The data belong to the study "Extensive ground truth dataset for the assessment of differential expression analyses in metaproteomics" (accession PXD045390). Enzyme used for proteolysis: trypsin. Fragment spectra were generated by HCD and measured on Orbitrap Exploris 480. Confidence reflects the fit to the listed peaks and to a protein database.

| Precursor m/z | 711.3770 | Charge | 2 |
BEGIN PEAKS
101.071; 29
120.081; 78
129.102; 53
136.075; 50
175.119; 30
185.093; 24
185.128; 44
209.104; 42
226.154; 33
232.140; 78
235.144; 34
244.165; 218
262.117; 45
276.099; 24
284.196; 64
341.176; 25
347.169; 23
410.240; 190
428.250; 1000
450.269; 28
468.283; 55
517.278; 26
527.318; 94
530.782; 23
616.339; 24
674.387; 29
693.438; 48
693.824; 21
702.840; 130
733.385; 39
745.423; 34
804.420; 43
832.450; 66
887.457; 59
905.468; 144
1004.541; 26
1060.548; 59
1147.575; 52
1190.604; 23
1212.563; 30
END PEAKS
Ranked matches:
1. GVFNVTATQQTQK (90%)
Monoisotopic mass: 1420.7310 Da
Matched intensity: 18%
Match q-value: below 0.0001
Observed mass: 1420.739 Da
Explained peaks:
BEGIN PEAKS
101.071; 29 (Imm-Q)
120.081; 78 (Imm-F)
129.102; 53 (a(2))
136.075; 50 (none)
175.119; 30 (none)
185.093; 24 (none)
185.128; 44 (none)
209.104; 42 (none)
226.154; 33 (none)
232.140; 78 (none)
235.144; 34 (none)
244.165; 218 (none)
262.117; 45 (none)
276.099; 24 (none)
284.196; 64 (none)
341.176; 25 (none)
347.169; 23 (none)
410.240; 190 (none)
428.250; 1000 (none)
450.269; 28 (none)
468.283; 55 (none)
517.278; 26 (b(5))
527.318; 94 (none)
530.782; 23 (none)
616.339; 24 (none)
674.387; 29 (none)
693.438; 48 (none)
693.824; 21 (none)
702.840; 130 (none)
733.385; 39 (y(6))
745.423; 34 (none)
804.420; 43 (y(7))
832.450; 66 (none)
887.457; 59 (y(8)-18)
905.468; 144 (y(8))
1004.541; 26 (y(9))
1060.548; 59 (none)
1147.575; 52 (b(11))
1190.604; 23 (none)
1212.563; 30 (none)
END PEAKS
Probably co-isolated: QM(+15.99)SPMSAEATVVR, 2+, precursor 711.84. Ions: 175.119 = y(1), 276.099 = b(2), 674.387 = y(6), 745.423 = y(7), 832.450 = y(8), 1060.548 = y(10)